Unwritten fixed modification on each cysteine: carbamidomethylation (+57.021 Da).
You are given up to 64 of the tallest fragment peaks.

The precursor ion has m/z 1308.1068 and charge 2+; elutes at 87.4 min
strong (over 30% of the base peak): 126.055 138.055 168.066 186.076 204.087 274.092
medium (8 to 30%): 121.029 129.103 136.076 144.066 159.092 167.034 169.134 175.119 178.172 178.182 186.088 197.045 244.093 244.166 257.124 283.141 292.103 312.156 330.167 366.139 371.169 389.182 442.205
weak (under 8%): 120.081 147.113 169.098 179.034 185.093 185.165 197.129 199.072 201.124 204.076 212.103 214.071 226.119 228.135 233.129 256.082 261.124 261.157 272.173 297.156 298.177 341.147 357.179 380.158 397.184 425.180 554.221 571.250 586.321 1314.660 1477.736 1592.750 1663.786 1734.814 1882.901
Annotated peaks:
120.081	imm. F
129.103	y1-H2O
136.076	imm. Y
147.113	y1
186.088	b2
244.166	y2
257.124	b3
371.169	b4
425.180	b5-NH3
442.205	b5
554.221	b6-NH3
571.250	b6
586.321	y5
1314.660	y12
1477.736	y13
1592.750	y14
1663.786	y15
1734.814	y16
Candidate: ANANAEYFAADYESAEQALNEVPK (0.99)
Mods: none | Chemical formula: C114H167N29O42 | Precursor mass error: +6.4 ppm | Share of listed intensity explained: 21% | Cleavages seen: 13 of 23 | Cleavage: one end was not made by the enzyme | Order taken from the database: A1-N2, Y7-F8, E13-L19, N20-V22

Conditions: Cleaved with trypsin. Instrument: Orbitrap Fusion Lumos, HCD.